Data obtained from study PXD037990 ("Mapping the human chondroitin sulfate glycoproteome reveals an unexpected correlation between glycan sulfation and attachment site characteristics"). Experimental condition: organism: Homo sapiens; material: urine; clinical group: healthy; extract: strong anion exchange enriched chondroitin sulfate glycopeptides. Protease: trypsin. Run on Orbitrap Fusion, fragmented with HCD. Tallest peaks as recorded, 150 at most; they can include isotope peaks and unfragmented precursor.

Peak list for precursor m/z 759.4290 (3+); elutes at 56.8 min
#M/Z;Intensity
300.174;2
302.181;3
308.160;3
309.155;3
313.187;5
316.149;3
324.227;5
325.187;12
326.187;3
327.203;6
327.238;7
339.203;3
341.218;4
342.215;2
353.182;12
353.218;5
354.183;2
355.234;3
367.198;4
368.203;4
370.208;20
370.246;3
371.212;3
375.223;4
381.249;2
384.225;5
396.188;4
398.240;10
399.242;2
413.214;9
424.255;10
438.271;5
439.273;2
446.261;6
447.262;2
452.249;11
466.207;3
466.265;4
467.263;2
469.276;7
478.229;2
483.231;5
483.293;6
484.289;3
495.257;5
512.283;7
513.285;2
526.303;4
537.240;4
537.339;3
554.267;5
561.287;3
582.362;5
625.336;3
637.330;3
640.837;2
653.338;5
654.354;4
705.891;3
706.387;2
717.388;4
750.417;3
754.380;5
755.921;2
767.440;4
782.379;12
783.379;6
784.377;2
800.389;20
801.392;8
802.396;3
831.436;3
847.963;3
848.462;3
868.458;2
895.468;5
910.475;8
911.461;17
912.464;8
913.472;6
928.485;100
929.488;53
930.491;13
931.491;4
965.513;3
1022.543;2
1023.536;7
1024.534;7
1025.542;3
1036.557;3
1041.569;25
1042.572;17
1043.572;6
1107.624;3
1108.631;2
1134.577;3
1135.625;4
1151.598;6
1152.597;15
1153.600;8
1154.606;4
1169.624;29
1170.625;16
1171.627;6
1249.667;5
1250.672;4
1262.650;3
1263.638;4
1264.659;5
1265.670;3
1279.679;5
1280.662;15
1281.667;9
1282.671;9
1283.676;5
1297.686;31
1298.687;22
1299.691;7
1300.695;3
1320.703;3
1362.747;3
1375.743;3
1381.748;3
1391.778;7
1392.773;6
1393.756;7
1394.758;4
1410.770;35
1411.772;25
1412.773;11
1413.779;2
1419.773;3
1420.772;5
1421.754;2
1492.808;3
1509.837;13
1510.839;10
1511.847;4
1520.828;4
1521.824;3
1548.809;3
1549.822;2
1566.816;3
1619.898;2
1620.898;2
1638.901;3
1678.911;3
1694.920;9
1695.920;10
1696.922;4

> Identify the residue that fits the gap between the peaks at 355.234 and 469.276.
The observed gap, 114.042, agrees with the residue mass of asparagine (N), 114.043.

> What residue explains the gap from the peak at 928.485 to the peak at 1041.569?
It works out to 113.084, which fits leucine or isoleucine (L/I) (residue mass 113.084).

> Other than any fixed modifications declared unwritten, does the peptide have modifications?
No modification to report.

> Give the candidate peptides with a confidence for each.
VGVVNIGQVLQQIPNRDAVEK - 99%

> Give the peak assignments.
313.19 = int. VVN, 325.19 = int. IPN, 326.19 = int. IPN isotope, 327.20 = int. VNI, 327.24 = a4, 339.20 = int. QIP, 341.22 = int. QVL, 355.23 = b4, 368.20 = int. PNR, 370.21 = int. LQQ, 371.21 = int. LQQ isotope, 375.22 = y3, 384.23 = int. VNIG, 398.24 = int. IGQV, 399.24 = int. IGQV isotope, 413.21 = int. NIGQ, 446.26 = y4, 447.26 = y4 isotope, 452.25 = b5-NH3, 467.26 = int. QQIP, 469.28 = b5, 483.23 = int. PNRD, 483.29 = int. LQQI, 512.28 = y9-H2O 2+, 554.27 = int. PNRDA, 561.29 = y5, 582.36 = b6, 640.84 = y11-NH3 2+, 653.34 = int. PNRDAV, 705.89 = y12 2+, 706.39 = y12 2+ isotope, 717.39 = y6, 750.42 = b8-NH3, 767.44 = b8, 831.44 = y7, 847.96 = y15 2+, 848.46 = y15 2+ isotope, 910.48 = y8-H2O, 911.46 = y8-NH3, 912.46 = y8-NH3 isotope, 913.47 = y8-NH3 2nd isotope, 928.49 = y8, 929.49 = y8 isotope, 930.49 = y8 2nd isotope, 931.49 = y8 3rd isotope, 1024.53 = y9-NH3, 1025.54 = y9-NH3 isotope, 1041.57 = y9, 1042.57 = y9 isotope, 1043.57 = y9 2nd isotope, 1152.60 = y10-NH3, 1153.60 = y10-NH3 isotope, 1154.61 = y10-NH3 2nd isotope, 1169.62 = y10, 1170.63 = y10 isotope, 1171.63 = y10 2nd isotope, 1279.68 = y11-H2O, 1280.66 = y11-NH3, 1281.67 = y11-NH3 isotope, 1282.67 = y11-NH3 2nd isotope, 1283.68 = y11-NH3 3rd isotope, 1297.69 = y11, 1298.69 = y11 isotope, 1299.69 = y11 2nd isotope, 1300.70 = y11 3rd isotope, 1410.77 = y12, 1411.77 = y12 isotope, 1412.77 = y12 2nd isotope, 1413.78 = y12 3rd isotope, 1492.81 = y13-NH3, 1509.84 = y13, 1510.84 = y13 isotope, 1511.85 = y13 2nd isotope, 1619.90 = y14-H2O, 1620.90 = y14-H2O isotope, 1694.92 = y15, 1695.92 = y15 isotope, 1696.92 = y15 2nd isotope

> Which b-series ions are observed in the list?
b4, b5, b6 and b8.

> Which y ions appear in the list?
y3, y4, y5, y6, y7, y8, y9, y10, y11, y12, y13 and y15.

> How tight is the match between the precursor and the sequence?
theoretical_mz=759.4289; error=+0.2 ppm.